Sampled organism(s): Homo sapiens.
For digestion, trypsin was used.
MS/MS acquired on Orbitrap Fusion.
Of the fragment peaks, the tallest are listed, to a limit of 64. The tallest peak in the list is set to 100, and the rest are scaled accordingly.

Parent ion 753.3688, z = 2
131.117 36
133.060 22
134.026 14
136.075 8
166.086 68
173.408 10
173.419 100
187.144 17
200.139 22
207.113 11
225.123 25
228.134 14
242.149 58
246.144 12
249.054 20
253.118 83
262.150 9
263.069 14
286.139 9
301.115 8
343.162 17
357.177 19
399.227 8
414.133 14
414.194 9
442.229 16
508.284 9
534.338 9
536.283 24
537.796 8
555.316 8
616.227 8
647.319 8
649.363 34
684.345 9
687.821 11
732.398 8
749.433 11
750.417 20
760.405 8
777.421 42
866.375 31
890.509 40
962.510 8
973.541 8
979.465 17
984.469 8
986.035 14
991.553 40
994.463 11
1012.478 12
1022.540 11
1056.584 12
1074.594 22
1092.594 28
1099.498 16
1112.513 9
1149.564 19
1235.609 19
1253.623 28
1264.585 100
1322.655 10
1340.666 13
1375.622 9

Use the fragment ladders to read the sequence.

The 2+ precursor at m/z 753.3688 corresponds to a neutral mass of 1504.723 Da.

Stepping through the y ions from the C-terminus, beginning from water plus a proton (19.018):
y1 166.086: +147.068 = F
y2 253.118: +87.032 = S
y3 414.133: +161.015 = C(+58.01)
y5 616.227: +202.094 = possibly A + M, or T + T
y7 866.375: +250.148 = possibly H + L/I
y8 979.465: +113.090 = L/I
y10 1149.564: +170.099 = possibly A + V, or G + L/I
y11 1264.585: +115.021 = D
Going from the last y ion to the whole peptide (MH+): 241.15 = possibly L/I + Q

b ions, from the N-terminus, starting at a proton (1.007):
b2 242.149: +241.142 = possibly L/I + Q
b3 357.177: +115.028 = D
b4 414.194: +57.017 = G
b ion 777.421: +363.227 = an open gap
b ion 890.509: +113.088 = L/I
b ion 991.553: +101.044 = T
b ion 1092.594: +101.041 = T
b ion 1253.623: +161.029 = C(+58.01)
b ion 1340.666: +87.043 = S
From the end of the b ladder to the whole peptide (MH+, less water): 147.05 = F

Between the cleavages of b 414.194 and y 979.465, by the precursor mass: 113.08 = L/I
Between the cleavages of b 777.421 and y 866.375, by the precursor mass: 137.06 = H

Result: [241.142 Da]DGLLHLTTC(+58.01)SF, incomplete where a mass is shown. I and L are not distinguished.

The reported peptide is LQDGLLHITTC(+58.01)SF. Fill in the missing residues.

Gap 241.142 -> LQ (241.143)
The whole peptide comes to 1504.723 Da, against 1504.723 measured.

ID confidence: confident, 99%
Fragment annotation:
y1 +F 166.086
y2 +S 253.118
y3 +C(+58.01) 414.133
y5 +TT 616.227
y7 +HI 866.375
y8 +L 979.465
y10 +GL 1149.564
y11 +D 1264.585
b2 +LQ 242.149
b3 +D 357.177
b4 +G 414.194
b7 +LLH 777.421
b8 +I 890.509
b9 +T 991.553
b10 +T 1092.594
b11 +C(+58.01) 1253.623
b12 +S 1340.666
y12-NH3 1375.622
y12-H2O++ 687.821
b2-NH3 225.123
b7-NH3 760.405
b9-H2O 973.541
b10-H2O 1074.594
b10-H2O++ 537.796
b11-H2O 1235.609
b12-H2O 1322.655
a7 749.433
C(+58.01)S internal 249.054
TC(+58.01) internal 263.069
DGL internal 286.139
QDG internal 301.115